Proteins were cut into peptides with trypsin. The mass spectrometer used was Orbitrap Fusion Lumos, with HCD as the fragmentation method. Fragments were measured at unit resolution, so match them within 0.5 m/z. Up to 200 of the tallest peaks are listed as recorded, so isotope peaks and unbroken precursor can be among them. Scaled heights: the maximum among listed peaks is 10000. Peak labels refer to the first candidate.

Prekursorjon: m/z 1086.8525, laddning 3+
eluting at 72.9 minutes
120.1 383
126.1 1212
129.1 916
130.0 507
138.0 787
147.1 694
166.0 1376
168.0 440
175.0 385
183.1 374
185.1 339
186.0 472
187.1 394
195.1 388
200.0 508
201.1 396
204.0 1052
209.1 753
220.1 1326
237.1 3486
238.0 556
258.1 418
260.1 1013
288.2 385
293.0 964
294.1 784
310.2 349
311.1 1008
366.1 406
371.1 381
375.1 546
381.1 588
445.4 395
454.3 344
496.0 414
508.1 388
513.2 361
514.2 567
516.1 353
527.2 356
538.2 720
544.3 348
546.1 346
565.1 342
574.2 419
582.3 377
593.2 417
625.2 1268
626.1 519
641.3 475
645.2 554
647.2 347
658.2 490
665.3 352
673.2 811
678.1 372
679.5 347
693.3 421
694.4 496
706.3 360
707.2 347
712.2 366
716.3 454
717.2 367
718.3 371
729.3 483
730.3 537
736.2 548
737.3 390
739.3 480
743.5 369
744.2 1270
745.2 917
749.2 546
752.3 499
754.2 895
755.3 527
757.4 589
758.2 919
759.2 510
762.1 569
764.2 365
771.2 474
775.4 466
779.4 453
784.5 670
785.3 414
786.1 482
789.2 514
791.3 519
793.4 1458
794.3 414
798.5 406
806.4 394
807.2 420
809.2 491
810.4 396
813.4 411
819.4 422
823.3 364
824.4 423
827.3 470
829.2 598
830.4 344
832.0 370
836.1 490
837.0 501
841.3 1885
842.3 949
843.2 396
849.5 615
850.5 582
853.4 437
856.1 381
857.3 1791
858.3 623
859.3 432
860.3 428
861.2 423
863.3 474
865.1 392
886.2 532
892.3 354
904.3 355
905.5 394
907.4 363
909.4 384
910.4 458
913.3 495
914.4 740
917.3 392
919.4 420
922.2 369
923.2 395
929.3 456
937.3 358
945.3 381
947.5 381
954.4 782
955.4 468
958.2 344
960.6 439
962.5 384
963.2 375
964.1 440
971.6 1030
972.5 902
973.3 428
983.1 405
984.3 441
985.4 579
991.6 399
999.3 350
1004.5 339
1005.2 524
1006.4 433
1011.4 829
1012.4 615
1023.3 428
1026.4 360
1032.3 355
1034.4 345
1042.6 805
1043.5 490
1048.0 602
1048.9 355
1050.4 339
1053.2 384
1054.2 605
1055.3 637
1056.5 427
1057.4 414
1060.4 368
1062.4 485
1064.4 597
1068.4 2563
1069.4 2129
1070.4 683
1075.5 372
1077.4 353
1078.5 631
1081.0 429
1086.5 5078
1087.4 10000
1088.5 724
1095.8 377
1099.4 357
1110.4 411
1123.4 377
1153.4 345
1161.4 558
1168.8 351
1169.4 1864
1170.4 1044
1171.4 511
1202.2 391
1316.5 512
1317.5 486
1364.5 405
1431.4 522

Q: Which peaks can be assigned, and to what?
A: 260.1 y2 | 375.1 y3 | 538.2 y4 | 625.2 y5 | 754.2 y6 | 841.3 y7 | 954.4 y8 | 1011.4 y9 | 1068.4 y10 | 1169.4 y11 | 1316.5 y12 | 237.1 b2 | 381.1 b4 | 673.2 b6 | 744.2 b7 | 857.3 b8 | 985.4 b9 | 1099.4 b11 | 793.4 b16^2 | 914.4 b18^2 | 209.1 a2 | 626.1 y5+i | 755.3 y6+i | 842.3 y7+i | 858.3 b8+i | 955.4 y8+i | 1012.4 y9+i | 1069.4 y10+i | 1170.4 y11+i

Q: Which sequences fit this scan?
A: VHGSYEALKGGQTGEALEDFTGGLSESYDLK
Assignment confidence: 99%

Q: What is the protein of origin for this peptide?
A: Uncharacterized protein (A0A913X0D8), residues 156 to 186 (shared; other genes: 1).

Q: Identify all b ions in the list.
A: b2, b4, b6, b7, b8, b9, b11, b16 and b18.